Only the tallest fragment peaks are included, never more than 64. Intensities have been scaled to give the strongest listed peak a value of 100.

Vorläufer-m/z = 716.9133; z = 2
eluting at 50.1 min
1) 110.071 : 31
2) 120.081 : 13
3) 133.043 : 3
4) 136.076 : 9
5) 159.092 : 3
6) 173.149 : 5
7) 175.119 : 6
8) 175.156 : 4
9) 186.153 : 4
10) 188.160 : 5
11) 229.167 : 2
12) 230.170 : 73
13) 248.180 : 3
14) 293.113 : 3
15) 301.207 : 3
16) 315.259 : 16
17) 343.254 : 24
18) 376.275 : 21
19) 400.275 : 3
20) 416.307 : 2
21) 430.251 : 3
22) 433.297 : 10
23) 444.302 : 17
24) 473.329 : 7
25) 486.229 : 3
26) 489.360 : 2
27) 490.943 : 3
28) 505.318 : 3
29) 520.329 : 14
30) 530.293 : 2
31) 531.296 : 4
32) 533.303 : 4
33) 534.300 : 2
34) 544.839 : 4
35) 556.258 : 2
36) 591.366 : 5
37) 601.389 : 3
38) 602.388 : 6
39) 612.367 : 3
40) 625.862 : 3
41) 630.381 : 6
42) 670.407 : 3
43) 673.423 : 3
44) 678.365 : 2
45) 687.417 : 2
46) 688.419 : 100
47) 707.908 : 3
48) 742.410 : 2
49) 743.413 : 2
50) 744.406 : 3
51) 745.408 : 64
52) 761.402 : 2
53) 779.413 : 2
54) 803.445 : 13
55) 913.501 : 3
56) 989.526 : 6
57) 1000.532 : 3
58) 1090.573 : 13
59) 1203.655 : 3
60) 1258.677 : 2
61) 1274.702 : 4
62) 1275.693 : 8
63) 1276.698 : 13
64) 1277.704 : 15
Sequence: (tmt)-LTWDPASGK(tmt)
Conf.: 0.99
Runners-up: n/a
Modifications: a TMT 6/10/11-plex tag on the N-terminus and a TMT 6/10/11-plex tag on K9 | Molecular formula: C60[13C]8H107N13[15N]2O18 | Intensity explained: 67% | Protein: Collagen alpha-1(XIV) chain (Col14a1, Q80X19) | Residues the ladder does not order: none
Ions assigned:
ion	m/z
immonium W	159.09
cleaved tag	230.17
a1	315.26
b1	343.25
y1	376.28
a2	416.31
y2	433.30
b2	444.30
y3	520.33
y4	591.37
a3	602.39
b3-H2O	612.37
b3	630.38
y5-H2O	670.41
y5	688.42
precursor-H2O^2	707.91
b4	745.41
y6	803.45
b6	913.50
y7	989.53
b7	1000.53
y8	1090.57

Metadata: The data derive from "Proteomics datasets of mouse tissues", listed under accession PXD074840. Sample organism: Mus musculus. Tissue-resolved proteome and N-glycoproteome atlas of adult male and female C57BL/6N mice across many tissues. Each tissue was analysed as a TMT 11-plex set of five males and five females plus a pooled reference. Sample conditions: strain: C57BL/6N; sex: male and female mixed in TMT set. Protein digestion was performed with trypsin. Instrument: Orbitrap Exploris 240 (fragmentation by HCD).